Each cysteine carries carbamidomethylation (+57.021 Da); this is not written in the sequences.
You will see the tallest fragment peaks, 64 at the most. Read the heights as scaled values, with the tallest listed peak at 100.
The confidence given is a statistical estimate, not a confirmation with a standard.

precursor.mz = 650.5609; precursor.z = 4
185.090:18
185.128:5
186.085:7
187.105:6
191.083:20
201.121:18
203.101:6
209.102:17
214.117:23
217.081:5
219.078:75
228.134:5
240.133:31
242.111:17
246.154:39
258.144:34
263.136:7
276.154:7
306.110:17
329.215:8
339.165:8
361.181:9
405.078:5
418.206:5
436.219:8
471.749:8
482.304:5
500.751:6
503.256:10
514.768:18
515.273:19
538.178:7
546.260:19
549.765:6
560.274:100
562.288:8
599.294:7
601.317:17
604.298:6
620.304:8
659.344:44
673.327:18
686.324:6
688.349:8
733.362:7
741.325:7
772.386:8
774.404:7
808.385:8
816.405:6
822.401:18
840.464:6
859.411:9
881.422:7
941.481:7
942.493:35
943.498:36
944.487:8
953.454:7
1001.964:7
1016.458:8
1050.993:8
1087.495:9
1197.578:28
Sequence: M(ox)ASPPPSGPPSAAHTPFHQSPVEEK (high, 90%)
PTMs: oxidation on M1; Theoretical neutral mass: 2598.2173 Da; Mass error: -1.1 ppm; Intensity explained: 30%; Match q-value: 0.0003; Protein match: Microtubule-associated protein 1A (Map1a, Q9QYR6); Protein positions: 989-1013; Neutral mass: 2598.214 Da
Explained peaks:
185.090:18 unassigned
185.128:5 unassigned
186.085:7 unassigned
187.105:6 unassigned
191.083:20 a2
201.121:18 unassigned
203.101:6 y3^2+
209.102:17 unassigned
214.117:23 unassigned
217.081:5 unassigned
219.078:75 b2
228.134:5 unassigned
240.133:31 unassigned
242.111:17 b3-CH4SO
246.154:39 unassigned
258.144:34 y2-H2O
263.136:7 unassigned
276.154:7 y2
306.110:17 b3
329.215:8 unassigned
339.165:8 b4-CH4SO
361.181:9 unassigned
405.078:5 unassigned
418.206:5 unassigned
436.219:8 b5-CH4SO
471.749:8 unassigned
482.304:5 unassigned
500.751:6 unassigned
503.256:10 unassigned
514.768:18 unassigned
515.273:19 unassigned
538.178:7 unassigned
546.260:19 unassigned
549.765:6 unassigned
560.274:100 unassigned
562.288:8 unassigned
599.294:7 y10^2+
601.317:17 y5
604.298:6 unassigned
620.304:8 y17^3+
659.344:44 unassigned
673.327:18 unassigned
686.324:6 unassigned
688.349:8 y6
733.362:7 unassigned
741.325:7 b8
772.386:8 unassigned
774.404:7 unassigned
808.385:8 unassigned
816.405:6 y7
822.401:18 unassigned
840.464:6 unassigned
859.411:9 unassigned
881.422:7 y16^2+
941.481:7 unassigned
942.493:35 unassigned
943.498:36 unassigned
944.487:8 unassigned
953.454:7 y8
1001.964:7 unassigned
1016.458:8 unassigned
1050.993:8 unassigned
1087.495:9 unassigned
1197.578:28 y10

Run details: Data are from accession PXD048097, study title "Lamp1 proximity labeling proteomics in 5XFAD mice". Species sampled: Mus musculus. The protein sample was treated with trypsin for digestion. The measurements used Q Exactive as the mass spectrometer and HCD for fragmentation.